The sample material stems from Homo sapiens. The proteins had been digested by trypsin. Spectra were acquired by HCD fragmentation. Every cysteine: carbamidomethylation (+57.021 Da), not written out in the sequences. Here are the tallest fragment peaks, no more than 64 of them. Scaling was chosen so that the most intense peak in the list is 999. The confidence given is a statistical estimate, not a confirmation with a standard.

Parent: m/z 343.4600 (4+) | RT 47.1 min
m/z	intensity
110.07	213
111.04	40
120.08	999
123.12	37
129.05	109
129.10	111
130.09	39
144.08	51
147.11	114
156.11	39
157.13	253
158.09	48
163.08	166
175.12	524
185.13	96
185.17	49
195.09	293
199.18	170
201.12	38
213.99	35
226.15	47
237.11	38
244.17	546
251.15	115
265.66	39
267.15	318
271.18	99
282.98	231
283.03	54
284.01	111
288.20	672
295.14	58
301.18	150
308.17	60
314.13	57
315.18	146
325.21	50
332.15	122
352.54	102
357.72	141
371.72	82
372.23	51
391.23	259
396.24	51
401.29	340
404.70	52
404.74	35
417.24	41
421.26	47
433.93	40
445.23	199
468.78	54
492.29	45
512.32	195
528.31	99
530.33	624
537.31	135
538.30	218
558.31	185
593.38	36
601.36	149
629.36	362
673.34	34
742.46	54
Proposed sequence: ALLHGHIVELLR [90%]
Modified residues: none
Chemical formula: C63H107N19O15
Mass error: -6.2 ppm
Share of listed intensity explained: 51%
Protein match: Glycerol-3-phosphate acyltransferase 1, mitochondrial (GPAM, Q9HCL2)
Position in protein: 294-305
Organism: Homo sapiens
Precursor neutral mass: 1369.811 Da
Annotated peaks: 175.12 -> y1; 288.20 -> y2; 401.29 -> y3; 530.33 -> y4; 468.78 -> y8²⁺; 537.31 -> y9²⁺; 396.24 -> y10³⁺; 433.93 -> y11³⁺; 185.13 -> b2; 492.29 -> b5; 629.36 -> b6; 315.18 -> b6²⁺; 371.72 -> b7²⁺; 421.26 -> b8²⁺; 158.09 -> y1-NH3; 271.18 -> y2-NH3; 512.32 -> y4-H2O; 528.31 -> y9-H2O²⁺; 157.13 -> a2; 601.36 -> a6; 195.09 -> int HG; 251.15 -> int LH; 308.17 -> int LHG; 332.15 -> int HGH; 445.23 -> int LHGH; 110.07 -> Imm-H